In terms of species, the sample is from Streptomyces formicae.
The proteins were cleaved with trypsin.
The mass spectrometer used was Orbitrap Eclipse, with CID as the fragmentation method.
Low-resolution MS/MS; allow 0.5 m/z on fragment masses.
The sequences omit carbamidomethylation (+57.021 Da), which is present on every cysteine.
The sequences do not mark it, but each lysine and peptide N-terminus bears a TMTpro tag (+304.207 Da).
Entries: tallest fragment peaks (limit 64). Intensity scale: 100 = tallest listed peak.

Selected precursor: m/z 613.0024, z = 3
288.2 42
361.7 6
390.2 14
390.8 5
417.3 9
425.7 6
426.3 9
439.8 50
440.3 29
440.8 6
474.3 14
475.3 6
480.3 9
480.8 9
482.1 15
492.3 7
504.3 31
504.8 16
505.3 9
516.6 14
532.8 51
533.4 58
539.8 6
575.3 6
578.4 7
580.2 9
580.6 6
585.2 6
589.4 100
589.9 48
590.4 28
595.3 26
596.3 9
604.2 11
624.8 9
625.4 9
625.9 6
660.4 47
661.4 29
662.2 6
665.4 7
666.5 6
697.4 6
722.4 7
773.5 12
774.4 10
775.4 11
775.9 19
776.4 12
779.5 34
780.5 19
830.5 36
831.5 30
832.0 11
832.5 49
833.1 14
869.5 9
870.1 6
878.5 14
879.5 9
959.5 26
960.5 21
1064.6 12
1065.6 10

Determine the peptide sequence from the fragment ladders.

The precursor at m/z 613.0024 with charge 3+ has a neutral mass of 1835.985 Da.

The y series goes from the C-terminus, and its starting value is water plus a proton (19.018):
y2 288.2: +269.2 = perhaps L/I + R (order unknown)
y3 474.3: +186.1 = W
y4 589.4: +115.1 = D
y5 660.4: +71.0 = A
y6 773.5: +113.1 = L/I
y7 830.5: +57.0 = G
y8 959.5: +129.0 = E
The gap from the last y ion to the whole peptide (MH+) is 877.5, which corresponds to an open gap

b ladder from the N-terminus, baseline proton = 1.007:
b ion 665.4: +664.4 = an open gap
b ion 722.4: +57.0 = G
b ion 779.5: +57.1 = G
b ion 878.5: +99.0 = V
b ion 1064.6: +186.1 = perhaps W, or A + D, or E + G, or S + V (order unknown)

Partial sequence: [gap 664.4]GGVEGLADW[gap 269.2]. I and L are not distinguished.

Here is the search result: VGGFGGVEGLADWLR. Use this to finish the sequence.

664.4 Da is [TMTpro]-VGGF, whose residues add up to 664.387.
269.2 Da is LR, whose residues add up to 269.185.
Its calculated mass is 1835.985 Da, and the precursor gives 1835.985.

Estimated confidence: 99%
Identified fragments:
288.2	y2
474.3	y3
589.4	y4
660.4	y5
773.5	y6
830.5	y7
959.5	y8
480.3	y8^2
665.4	b4
722.4	b5
361.7	b5^2
779.5	b6
878.5	b7
439.8	b7^2
504.3	b8^2
1064.6	b9
532.8	b9^2
624.8	b11^2
775.4	b13^2
832.0	b14^2
580.6	b10-18^2
780.5	b6 13C
879.5	b7 13C